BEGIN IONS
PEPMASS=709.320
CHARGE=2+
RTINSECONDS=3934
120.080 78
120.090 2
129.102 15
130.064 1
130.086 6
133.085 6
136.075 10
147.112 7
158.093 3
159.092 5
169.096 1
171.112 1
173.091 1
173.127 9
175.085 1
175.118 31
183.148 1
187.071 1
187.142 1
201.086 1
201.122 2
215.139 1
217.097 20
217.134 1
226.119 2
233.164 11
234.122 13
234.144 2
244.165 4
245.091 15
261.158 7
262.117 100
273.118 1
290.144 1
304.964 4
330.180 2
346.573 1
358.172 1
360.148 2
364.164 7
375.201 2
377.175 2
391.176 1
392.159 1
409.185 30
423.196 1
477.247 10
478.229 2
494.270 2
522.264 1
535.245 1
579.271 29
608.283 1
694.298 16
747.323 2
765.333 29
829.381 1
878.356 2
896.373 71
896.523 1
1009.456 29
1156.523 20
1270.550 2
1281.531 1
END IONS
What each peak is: b2 (262.117), immonium F (120.080), y8 (896.373), y1 (175.118), b3 (409.185), y5 (579.271), y7 (765.333), y9 (1009.456), y10 (1156.523), y6 (694.298), b2-NH3 (245.091), a2 (234.122), internal FI-CO (233.164), internal FI (261.158), y1-NH3 (158.093), y8-H2O (878.356), y3 (377.175), internal NFI (375.201), y3-NH3 (360.148), a4 (494.270), y7-H2O (747.323), b3-NH3 (392.159), y2 (290.144), b3-H2O (391.176), b4 (522.264), y2-NH3 (273.118), internal AD (187.071)
Likeliest peptide: FNFIMADTTSDR
Est. probability: 0.99
Modified residues: none
Bonds covered: 9 of 11
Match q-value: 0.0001
Species: Mus musculus
Observed mass: 1416.625 Da
Residues whose order the peaks leave open: F1-N2

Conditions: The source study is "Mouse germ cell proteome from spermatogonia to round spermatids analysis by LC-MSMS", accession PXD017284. Derived from Mus musculus. Proteolytic enzyme: trypsin. Instrument = Q Exactive HF; fragmentation = HCD.